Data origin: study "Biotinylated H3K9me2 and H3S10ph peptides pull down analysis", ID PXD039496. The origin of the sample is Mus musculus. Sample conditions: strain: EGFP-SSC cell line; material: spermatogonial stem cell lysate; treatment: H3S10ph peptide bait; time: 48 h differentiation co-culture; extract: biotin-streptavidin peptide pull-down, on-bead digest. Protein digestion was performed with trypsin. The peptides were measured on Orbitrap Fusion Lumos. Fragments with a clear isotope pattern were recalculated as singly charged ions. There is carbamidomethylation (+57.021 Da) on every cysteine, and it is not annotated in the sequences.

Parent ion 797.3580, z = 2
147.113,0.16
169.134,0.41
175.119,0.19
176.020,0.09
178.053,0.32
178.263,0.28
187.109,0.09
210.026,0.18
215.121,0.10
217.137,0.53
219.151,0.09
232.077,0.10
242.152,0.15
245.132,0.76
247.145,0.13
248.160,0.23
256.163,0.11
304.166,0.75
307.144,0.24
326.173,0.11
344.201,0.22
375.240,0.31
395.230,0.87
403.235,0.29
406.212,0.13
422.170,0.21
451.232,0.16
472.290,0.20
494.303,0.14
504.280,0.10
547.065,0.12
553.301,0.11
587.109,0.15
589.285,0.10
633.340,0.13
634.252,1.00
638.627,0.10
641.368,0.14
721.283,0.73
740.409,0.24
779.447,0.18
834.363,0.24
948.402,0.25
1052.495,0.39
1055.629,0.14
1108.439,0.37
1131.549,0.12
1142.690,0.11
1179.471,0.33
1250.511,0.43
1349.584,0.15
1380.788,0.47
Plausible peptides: {"LMVAACNLSPDDCK": "99%"}
Modified residues: only the fixed ones | Monoisotopic mass: 1592.6997 Da | Precursor error: +1.1 ppm | Matched intensity: 43% | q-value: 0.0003 | Neutral mass: 1592.701 Da | Order taken from the database: L1-M2, P10-D11
Matched peaks: 147.113 -> y1, 217.137 -> a2, 232.077 -> int AC, 242.152 -> int VAA, 245.132 -> b2, 307.144 -> y2, 344.201 -> b3, 422.170 -> y3, 634.252 -> y5, 721.283 -> y6, 834.363 -> y7, 948.402 -> y8, 1108.439 -> y9, 1179.471 -> y10, 1250.511 -> y11, 1349.584 -> y12